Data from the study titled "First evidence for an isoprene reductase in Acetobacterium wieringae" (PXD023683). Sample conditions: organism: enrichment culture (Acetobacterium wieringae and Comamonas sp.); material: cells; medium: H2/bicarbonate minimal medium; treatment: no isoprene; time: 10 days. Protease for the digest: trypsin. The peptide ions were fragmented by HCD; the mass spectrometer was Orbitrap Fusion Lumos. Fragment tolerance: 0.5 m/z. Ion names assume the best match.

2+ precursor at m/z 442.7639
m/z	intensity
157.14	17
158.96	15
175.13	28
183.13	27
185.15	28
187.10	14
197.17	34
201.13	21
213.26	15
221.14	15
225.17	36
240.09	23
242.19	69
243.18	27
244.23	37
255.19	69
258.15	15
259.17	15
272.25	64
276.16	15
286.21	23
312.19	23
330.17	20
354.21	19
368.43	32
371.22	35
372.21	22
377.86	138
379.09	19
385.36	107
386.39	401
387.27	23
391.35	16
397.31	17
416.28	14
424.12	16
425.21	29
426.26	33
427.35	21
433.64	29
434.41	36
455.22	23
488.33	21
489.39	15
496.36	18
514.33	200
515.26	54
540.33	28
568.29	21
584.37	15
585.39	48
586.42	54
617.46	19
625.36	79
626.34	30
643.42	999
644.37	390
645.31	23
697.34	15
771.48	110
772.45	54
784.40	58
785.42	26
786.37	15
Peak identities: [(175.13, "y1 +R"), (272.25, "y2 +P"), (385.36, "y3 +I"), (514.33, "y4 +E"), (643.42, "y5 +E"), (771.48, "y6 +K"), (386.39, "y6++"), (242.19, "b2 +LK"), (371.22, "b3 +E"), (255.19, "y2-NH3"), (625.36, "y5-H2O"), (225.17, "b2-NH3"), (585.39, "a5"), (515.26, "y4 13C"), (644.37, "y5 13C"), (772.45, "y6 13C")]
Proposed peptides:
- LKEEIPR	99%
Modified residues: none
Formula: C39H69N11O12
Monoisotopic mass: 883.5127 Da
Mass error: +0.6 ppm
Share of listed intensity explained: 69%
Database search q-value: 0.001
Neutral mass: 883.513 Da